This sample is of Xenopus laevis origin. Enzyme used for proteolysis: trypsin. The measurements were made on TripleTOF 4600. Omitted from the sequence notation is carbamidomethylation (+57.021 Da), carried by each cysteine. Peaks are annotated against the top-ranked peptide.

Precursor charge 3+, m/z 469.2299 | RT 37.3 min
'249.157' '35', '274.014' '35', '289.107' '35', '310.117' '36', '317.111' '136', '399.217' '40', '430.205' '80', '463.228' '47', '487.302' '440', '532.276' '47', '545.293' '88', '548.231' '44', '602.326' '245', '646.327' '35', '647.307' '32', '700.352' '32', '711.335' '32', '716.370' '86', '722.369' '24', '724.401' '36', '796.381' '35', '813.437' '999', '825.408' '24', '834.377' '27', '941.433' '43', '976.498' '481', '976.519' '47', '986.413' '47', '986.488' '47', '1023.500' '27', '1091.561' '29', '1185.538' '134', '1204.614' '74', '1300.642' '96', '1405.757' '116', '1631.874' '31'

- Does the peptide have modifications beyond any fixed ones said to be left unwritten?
  Modifications to report: none.

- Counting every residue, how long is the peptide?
  The peptide has 12 residues.

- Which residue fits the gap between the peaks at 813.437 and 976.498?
  The step is 163.061; tyrosine (Y) has residue mass 163.063 and matches it.

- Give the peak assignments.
  487.302 = y4; 602.326 = y5; 716.370 = y6; 813.437 = y7; 976.498 = y8; 545.293 = y9^2+; 317.111 = b3; 796.381 = y7-NH3; 463.228 = precursor-H2O^3+

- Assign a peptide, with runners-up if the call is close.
  DSNLYPNDPSKR (99%)

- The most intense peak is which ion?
  m/z 813.437 = y7; the last 7 residues (PNDPSKR), charge 1+.